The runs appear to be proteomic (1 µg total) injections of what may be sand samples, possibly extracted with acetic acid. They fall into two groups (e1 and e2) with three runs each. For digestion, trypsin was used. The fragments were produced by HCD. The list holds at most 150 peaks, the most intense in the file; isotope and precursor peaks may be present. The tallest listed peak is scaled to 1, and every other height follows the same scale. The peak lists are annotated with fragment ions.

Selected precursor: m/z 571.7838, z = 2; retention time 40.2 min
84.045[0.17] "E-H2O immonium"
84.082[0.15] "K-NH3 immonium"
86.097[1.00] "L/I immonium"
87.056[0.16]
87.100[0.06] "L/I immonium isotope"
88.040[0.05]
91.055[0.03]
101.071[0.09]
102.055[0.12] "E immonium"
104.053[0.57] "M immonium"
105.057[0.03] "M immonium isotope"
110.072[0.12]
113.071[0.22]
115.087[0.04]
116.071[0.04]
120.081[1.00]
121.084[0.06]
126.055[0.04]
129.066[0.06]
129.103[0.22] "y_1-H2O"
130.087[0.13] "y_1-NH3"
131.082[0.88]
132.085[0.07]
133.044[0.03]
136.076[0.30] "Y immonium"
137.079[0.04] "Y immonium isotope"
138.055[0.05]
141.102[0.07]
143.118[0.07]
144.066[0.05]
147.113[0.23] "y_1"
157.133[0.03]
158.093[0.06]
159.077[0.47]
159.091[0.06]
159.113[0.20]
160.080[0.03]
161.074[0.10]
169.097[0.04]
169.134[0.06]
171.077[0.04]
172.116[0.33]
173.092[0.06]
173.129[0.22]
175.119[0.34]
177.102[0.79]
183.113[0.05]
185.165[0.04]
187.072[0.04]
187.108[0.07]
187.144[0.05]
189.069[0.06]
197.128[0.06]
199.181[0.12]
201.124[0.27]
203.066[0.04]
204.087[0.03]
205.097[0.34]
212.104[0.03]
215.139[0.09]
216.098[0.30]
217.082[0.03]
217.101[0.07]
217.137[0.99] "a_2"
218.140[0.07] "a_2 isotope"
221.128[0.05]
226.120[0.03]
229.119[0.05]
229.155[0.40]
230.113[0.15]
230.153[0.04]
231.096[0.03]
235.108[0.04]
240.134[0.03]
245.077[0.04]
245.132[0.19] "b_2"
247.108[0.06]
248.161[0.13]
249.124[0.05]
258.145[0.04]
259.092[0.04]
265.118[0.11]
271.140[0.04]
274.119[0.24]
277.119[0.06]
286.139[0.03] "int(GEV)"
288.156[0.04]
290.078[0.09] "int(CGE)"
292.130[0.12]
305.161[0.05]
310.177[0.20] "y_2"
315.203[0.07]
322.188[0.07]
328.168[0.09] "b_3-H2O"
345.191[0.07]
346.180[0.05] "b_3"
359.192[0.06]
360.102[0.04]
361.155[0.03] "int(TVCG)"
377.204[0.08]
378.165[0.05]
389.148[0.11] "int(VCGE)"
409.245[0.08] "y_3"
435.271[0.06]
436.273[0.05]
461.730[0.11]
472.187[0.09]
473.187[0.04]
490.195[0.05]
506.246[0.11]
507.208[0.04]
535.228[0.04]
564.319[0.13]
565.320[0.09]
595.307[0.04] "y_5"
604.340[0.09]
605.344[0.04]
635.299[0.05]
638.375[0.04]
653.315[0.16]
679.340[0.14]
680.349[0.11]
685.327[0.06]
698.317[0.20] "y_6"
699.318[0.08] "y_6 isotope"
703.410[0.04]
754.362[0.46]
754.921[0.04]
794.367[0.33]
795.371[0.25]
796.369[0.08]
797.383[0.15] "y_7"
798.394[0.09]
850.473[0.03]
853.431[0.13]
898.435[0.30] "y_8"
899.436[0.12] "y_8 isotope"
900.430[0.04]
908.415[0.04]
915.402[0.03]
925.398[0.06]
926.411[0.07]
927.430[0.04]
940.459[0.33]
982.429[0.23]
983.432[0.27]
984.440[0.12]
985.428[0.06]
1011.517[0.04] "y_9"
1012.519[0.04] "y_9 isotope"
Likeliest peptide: MLTVCGEVYK (very high)
Mods: none
Molecular formula: C50H83N11O15S2
Theoretical neutral mass: 1141.5512 Da
Error: +1.7 ppm
Bond coverage: 8 of 9
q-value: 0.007
Precursor neutral mass: 1141.553 Da
Order not shown by the fragments: G6-E7